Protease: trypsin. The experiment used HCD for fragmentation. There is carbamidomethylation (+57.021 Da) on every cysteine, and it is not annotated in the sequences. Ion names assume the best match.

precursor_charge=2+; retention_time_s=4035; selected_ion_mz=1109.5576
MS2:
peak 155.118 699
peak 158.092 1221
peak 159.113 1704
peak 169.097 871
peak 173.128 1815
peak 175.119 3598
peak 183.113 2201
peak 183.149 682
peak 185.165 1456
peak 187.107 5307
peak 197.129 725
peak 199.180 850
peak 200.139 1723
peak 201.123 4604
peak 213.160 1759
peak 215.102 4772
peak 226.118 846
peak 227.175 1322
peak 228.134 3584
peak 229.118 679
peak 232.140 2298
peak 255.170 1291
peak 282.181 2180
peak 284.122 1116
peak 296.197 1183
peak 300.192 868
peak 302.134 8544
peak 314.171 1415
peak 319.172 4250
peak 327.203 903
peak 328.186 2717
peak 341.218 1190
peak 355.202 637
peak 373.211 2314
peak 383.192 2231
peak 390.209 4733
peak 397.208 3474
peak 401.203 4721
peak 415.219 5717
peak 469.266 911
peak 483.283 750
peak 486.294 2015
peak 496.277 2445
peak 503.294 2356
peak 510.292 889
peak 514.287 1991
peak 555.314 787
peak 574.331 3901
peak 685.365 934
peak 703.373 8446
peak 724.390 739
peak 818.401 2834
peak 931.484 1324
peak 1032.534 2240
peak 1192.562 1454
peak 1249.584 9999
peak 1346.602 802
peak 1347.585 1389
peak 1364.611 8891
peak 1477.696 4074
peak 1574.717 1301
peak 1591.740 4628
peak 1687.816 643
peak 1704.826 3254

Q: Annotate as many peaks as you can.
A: y1 175.119 | y2 232.140 | y3 319.172 | y4 390.209 | y5 503.294 | y6 574.331 | y7 703.373 | y8 818.401 | y9 931.484 | y10 1032.534 | y11 1192.562 | y12 1249.584 | y13 1364.611 | y14 1477.696 | y15 1591.740 | y16 1704.826 | b2 201.123 | b3 300.192 | b4 415.219 | b5 514.287 | y1-NH3 158.092 | y7-H2O 685.365 | y13-H2O 1346.602 | y13-NH3 1347.585 | y15-NH3 1574.717 | b2-H2O 183.113 | b3-H2O 282.181 | b4-H2O 397.208 | b5-H2O 496.277 | b7-NH3 724.390 | a2 173.128 | a5 486.294 | internal SV-CO 159.113 | internal SV-H2O 169.097 | internal VL-CO 185.165 | internal SV 187.107 | internal LN-CO 200.139 | internal VL 213.160 | internal VD 215.102 | internal LN 228.134 | internal LD 229.118 | internal SVD-H2O 284.122 | internal SVD 302.134 | internal VDV 314.171 | internal VLN 327.203 | internal DVL 328.186 | internal LNL 341.218 | internal SVDV 401.203

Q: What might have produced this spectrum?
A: ISVDVLNLDGCTIDEALASGR
Confidence: 0.99

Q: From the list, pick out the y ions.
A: y1, y2, y3, y4, y5, y6, y7, y8, y9, y10, y11, y12, y13, y14, y15 and y16.

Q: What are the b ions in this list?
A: b2, b3, b4 and b5.

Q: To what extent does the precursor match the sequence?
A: The expected m/z is 1109.5546, making the error +2.7 ppm.